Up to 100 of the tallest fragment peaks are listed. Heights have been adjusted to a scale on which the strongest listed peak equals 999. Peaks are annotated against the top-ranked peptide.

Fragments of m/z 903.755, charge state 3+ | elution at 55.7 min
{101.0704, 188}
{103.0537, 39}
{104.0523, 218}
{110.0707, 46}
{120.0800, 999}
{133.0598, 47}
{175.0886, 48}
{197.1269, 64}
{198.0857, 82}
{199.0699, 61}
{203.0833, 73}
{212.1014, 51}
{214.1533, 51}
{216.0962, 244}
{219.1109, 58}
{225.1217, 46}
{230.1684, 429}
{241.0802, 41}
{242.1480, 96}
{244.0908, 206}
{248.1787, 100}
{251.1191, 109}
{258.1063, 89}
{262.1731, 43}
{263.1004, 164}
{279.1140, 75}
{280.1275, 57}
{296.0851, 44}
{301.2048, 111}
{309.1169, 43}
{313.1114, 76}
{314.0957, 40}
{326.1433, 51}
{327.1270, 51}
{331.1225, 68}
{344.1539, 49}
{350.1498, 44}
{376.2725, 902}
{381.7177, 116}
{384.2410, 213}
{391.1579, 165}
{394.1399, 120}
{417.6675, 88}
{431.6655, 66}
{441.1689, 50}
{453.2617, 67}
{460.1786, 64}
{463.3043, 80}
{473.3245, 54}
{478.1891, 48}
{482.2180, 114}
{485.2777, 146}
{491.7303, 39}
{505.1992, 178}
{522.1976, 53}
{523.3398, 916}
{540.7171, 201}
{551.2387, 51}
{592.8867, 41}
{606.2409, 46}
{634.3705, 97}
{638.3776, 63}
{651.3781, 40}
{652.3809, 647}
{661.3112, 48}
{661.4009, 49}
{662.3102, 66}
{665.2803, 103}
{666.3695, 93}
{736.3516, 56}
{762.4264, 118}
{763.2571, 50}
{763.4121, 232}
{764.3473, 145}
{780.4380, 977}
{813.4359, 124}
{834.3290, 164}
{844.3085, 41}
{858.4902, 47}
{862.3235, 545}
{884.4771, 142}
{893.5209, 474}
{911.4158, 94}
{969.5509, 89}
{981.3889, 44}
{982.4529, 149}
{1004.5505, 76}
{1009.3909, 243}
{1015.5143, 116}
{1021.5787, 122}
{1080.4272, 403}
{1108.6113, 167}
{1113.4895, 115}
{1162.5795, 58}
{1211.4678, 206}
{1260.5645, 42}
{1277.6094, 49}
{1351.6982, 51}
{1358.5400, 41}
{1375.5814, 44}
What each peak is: 376.27 -> y1; 523.34 -> y2; 262.17 -> y2++; 652.38 -> y3; 780.44 -> y4; 893.52 -> y5; 1021.58 -> y6; 1108.61 -> y7; 1351.70 -> y9; 301.20 -> b1; 482.22 -> b2; 763.26 -> b4; 862.32 -> b5; 1009.39 -> b6; 1080.43 -> b7; 1211.47 -> b8; 1358.54 -> b9; 634.37 -> y3-H2O; 762.43 -> y4-H2O; 763.41 -> y4-NH3; 381.72 -> y4-H2O++; 1004.55 -> y6-NH3; 384.24 -> b2-H3PO4; 551.24 -> b3-H3PO4; 665.28 -> b4-H3PO4; 764.35 -> b5-H3PO4; 844.31 -> b5-H2O; 911.42 -> b6-H3PO4; 982.45 -> b7-H3PO4; 1113.49 -> b8-H3PO4; 1260.56 -> b9-H3PO4; 1375.58 -> b10-H3PO4; 834.33 -> a5; 175.09 -> int(AM-CO); 198.09 -> int(QS-H2O); 203.08 -> int(AM); 214.15 -> int(QI-CO); 216.10 -> int(QS); 219.11 -> int(FA); 242.15 -> int(QI); 244.09 -> int(DQ); 251.12 -> int(MF-CO); 258.11 -> int(QE); 263.10 -> int(FD); 279.11 -> int(MF); 313.11 -> int(DQS-H2O); 326.14 -> int(QSQ-H2O); 331.12 -> int(DQS); 344.15 -> int(QSQ); 350.15 -> int(FAM); 391.16 -> int(FDQ); 394.14 -> int(MFD); 478.19 -> int(FDQS); 522.20 -> int(MFDQ); 101.07 -> imm Q; 104.05 -> imm M; 120.08 -> imm F; 230.17 -> tag ion
Matches:
  (+229.16)-AT(+79.97)S(+79.97)NVFAMFDQSQIQEFK(+229.16) (prob. 99%)
Formula: C109[13C]8H181N25[15N]2O40P2S
Calculated mass: 2708.2364 Da
Intensity explained: 80%

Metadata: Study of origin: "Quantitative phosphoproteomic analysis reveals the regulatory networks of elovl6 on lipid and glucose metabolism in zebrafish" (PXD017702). The origin of the sample is Danio rerio. Sample details: material: liver; extract: IMAC phosphopeptide enrichment; tmt mix: wild type and elovl6 knockout livers. Protease: trypsin. MS2 spectra: HCD, acquired on Q Exactive Plus.